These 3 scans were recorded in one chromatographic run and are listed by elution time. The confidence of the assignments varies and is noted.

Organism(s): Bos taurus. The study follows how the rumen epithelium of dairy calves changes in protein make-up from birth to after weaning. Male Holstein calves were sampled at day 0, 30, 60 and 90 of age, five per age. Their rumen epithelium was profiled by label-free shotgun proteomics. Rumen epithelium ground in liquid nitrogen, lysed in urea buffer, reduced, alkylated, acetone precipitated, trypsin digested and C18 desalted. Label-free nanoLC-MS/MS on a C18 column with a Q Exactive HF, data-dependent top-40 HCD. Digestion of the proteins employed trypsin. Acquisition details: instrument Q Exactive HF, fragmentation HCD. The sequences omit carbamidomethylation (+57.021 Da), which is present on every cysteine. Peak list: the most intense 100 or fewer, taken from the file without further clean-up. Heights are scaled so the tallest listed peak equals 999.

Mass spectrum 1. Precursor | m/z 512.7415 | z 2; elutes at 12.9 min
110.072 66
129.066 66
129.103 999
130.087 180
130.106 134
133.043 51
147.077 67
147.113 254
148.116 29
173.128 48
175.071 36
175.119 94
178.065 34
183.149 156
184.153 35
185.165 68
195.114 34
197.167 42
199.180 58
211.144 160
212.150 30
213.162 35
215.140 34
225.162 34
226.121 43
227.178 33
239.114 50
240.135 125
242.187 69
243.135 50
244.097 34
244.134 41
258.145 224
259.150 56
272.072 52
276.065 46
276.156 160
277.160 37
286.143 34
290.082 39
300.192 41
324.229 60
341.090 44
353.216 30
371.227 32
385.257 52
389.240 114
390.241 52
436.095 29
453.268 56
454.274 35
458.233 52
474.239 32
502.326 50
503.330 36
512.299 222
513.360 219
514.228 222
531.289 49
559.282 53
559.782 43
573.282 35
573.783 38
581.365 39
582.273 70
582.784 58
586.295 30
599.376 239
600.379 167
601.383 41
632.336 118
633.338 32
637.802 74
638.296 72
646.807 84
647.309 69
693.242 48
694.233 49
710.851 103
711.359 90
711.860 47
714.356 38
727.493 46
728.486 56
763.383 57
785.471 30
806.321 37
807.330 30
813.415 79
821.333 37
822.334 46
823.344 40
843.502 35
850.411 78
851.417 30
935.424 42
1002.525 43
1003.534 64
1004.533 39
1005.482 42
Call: SSSMTLNER
Estimated probability: 0.90
Bonds covered: 5 of 8; Order taken from the database: L6-E8
Labelled peaks:
| m/z | ion |
|---|---|
| 147.077 | a2+ |
| 175.071 | b2+ |
| 175.119 | y1+ |
| 244.097 | b3-H2O+ |
| 531.289 | y4+ |
| 632.336 | y5+ |
| 633.338 | y5+ isotope |
| 763.383 | y6+ |
| 850.411 | y7+ |
| 851.417 | y7+ isotope |
Probably mixed in: LKECCDKPLLEK/3 at m/z 511.60, with y1+ 147.113, b2+ 242.187, y2+ 276.156, b3+ 371.227, y3+ 389.240, y4+ 502.326, y5+ 599.376, b6+ 806.321, y8+ 1002.525

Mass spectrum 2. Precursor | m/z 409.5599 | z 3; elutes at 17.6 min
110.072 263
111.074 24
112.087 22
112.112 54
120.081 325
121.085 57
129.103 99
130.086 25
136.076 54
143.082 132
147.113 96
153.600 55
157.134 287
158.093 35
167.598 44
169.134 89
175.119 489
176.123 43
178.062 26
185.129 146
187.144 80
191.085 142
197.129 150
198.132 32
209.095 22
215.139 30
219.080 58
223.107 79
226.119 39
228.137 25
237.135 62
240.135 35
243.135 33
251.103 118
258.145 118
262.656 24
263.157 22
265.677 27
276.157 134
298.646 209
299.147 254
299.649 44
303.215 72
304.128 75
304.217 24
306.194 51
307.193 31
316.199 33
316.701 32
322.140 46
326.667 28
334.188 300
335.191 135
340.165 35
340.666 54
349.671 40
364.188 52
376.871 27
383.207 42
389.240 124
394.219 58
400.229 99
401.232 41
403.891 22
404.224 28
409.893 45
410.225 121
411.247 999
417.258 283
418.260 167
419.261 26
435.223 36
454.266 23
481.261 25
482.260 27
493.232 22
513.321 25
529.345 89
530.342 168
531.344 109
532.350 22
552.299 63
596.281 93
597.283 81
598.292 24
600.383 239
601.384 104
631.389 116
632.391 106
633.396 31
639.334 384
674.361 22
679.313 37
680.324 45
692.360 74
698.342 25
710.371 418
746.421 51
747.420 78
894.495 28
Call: HESGKGTLRNK
Estimated probability: 0.75
Alternative assignments: HESGKGTLNRK 0.10
Labelled peaks for the first candidate:
| m/z | ion |
|---|---|
| 110.072 | immonium H |
| 111.074 | immonium H isotope |
| 112.087 | immonium R-NH3 |
| 129.103 | y1-H2O+ |
| 130.086 | y1-NH3+ |
| 147.113 | y1+ |
| 265.677 | y4++ |
| 298.646 | b6++ |
| 307.193 | y5-H2O++ |
| 316.199 | y5++ |
| 340.165 | b7-H2O++ |
| 400.229 | y3-NH3+ |
| 401.232 | y3-NH3+ isotope |
| 417.258 | y3+ |
| 418.260 | y3+ isotope |
| 419.261 | y3+ 2nd isotope |
| 513.321 | y4-NH3+ |
| 530.342 | y4+ |
| 531.344 | y4+ isotope |
| 532.350 | y4+ 2nd isotope |
| 596.281 | b6+ |
| 631.389 | y5+ |
| 679.313 | b7-H2O+ |

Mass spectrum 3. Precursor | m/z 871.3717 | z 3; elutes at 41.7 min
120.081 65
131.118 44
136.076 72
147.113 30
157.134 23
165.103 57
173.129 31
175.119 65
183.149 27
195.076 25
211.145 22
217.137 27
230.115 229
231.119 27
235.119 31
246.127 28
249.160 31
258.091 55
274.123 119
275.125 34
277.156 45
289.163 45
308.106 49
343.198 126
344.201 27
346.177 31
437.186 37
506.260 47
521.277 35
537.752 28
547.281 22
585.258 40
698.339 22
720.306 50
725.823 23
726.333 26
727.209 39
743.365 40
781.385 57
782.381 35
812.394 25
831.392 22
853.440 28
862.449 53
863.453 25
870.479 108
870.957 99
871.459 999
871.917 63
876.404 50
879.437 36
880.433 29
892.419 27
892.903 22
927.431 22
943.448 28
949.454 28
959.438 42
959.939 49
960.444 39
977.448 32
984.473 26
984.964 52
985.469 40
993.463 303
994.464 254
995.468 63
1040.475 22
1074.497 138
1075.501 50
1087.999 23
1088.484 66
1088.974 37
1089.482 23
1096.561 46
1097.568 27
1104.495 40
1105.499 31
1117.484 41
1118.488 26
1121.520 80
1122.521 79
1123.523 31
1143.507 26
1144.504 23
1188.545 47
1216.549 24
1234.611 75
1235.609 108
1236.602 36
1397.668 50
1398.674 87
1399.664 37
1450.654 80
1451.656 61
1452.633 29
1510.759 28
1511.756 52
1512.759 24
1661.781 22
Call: YECNCPPDFQLNPTGVGCVDNR
Estimated probability: 0.90
Bonds covered: 8 of 21; Protein: Fibrillin-2 (FBN2, F1MTZ4); Position in protein: 1554-1575; Organism: Bos taurus; Order taken from the database: Y1-C5, P6-L11, G15-V16, G17-D20
Labelled peaks:
| m/z | ion |
|---|---|
| 120.081 | immonium F |
| 136.076 | immonium Y |
| 175.119 | y1+ |
| 289.163 | y2+ |
| 537.752 | y10++ |
| 720.306 | y6+ |
| 727.209 | b5+ |
| 876.404 | y8+ |
| 943.448 | y17++ |
| 959.438 | y9-H2O+ |
| 960.444 | y9-H2O+ isotope |
| 977.448 | y9+ |
| 1074.497 | y10+ |
| 1075.501 | y10+ isotope |
| 1188.545 | y11+ |
Probably mixed in: TQLYLQPDAYGSLDR/2 at m/z 870.44, with b2+ 230.115, b3+ 343.198, b4+ 506.260, y5+ 547.281, y7+ 781.385, y9+ 993.463, y10+ 1121.520, y11+ 1234.611, y12+ 1397.668, y13+ 1510.759